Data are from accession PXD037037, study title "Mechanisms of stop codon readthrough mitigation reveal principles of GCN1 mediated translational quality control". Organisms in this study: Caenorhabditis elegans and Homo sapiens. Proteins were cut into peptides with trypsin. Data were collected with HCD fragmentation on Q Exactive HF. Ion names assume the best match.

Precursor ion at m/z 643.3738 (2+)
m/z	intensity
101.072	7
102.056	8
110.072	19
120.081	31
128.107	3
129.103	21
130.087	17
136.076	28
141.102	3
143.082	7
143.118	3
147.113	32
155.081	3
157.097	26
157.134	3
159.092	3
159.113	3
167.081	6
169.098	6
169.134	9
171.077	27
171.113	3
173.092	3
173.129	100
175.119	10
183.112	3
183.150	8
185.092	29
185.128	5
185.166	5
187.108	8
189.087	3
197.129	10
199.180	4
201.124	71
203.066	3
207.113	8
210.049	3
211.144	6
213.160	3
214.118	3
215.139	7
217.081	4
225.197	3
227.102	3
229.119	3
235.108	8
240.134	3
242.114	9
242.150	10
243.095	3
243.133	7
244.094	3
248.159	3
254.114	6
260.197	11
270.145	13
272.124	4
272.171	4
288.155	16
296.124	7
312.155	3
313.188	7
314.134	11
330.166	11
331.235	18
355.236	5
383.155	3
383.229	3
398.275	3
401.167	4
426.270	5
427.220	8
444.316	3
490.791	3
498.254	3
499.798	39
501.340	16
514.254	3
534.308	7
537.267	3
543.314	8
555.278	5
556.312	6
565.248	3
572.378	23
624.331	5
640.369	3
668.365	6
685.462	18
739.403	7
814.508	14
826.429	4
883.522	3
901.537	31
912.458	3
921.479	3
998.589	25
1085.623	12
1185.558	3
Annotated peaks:
- y1, 147.11
- y2, 260.20
- y3, 331.24
- y4, 444.32
- y5, 501.34
- y6, 572.38
- y7, 685.46
- y8, 814.51
- y9, 901.54
- y10, 998.59
- y10 2+, 499.80
- y11, 1085.62
- y11 2+, 543.31
- b2, 201.12
- b3, 288.16
- y1-H2O, 129.10
- y1-NH3, 130.09
- y9-H2O, 883.52
- y10-H2O 2+, 490.79
- y11-H2O 2+, 534.31
- b2-H2O, 183.11
- b3-H2O, 270.15
- a2, 173.13
- int(GI-CO), 143.12
- int(SP-CO), 157.10
- int(LA-CO), 157.13
- int(SP-H2O), 167.08
- int(GI), 171.11
- int(SP), 185.09
- int(LA), 185.13
- int(SE-CO), 189.09
- int(EL-CO), 215.14
- int(SE), 217.08
- int(LAG), 242.15
- int(EL), 243.13
- int(SPS-H2O), 254.11
- int(SPS), 272.12
- int(PSE-H2O), 296.12
- int(SEL-H2O), 312.16
- int(AGIA), 313.19
- int(PSE), 314.13
- int(SEL), 330.17
- int(LAGI), 355.24
- int(SPSE), 401.17
- int(PSEL), 427.22
- int(PSELA), 498.25
- int(PSELAG), 555.28
- E immonium, 102.06
Sequence: SLSPSELAGIALK (almost certain, 99%)
Mods: none; Elemental formula: C57H100N14O19; Calculated mass: 1284.7289 Da; Matched intensity: 68%; Bond coverage: 11 of 12; Protein match: Evolutionarily conserved signaling intermediate in Toll pathway, mitochondrial (CELE_Y17G9B.5, Q9N580); Organism: Caenorhabditis elegans; Precursor neutral mass: 1284.733 Da; Order not shown by the fragments: S1-L2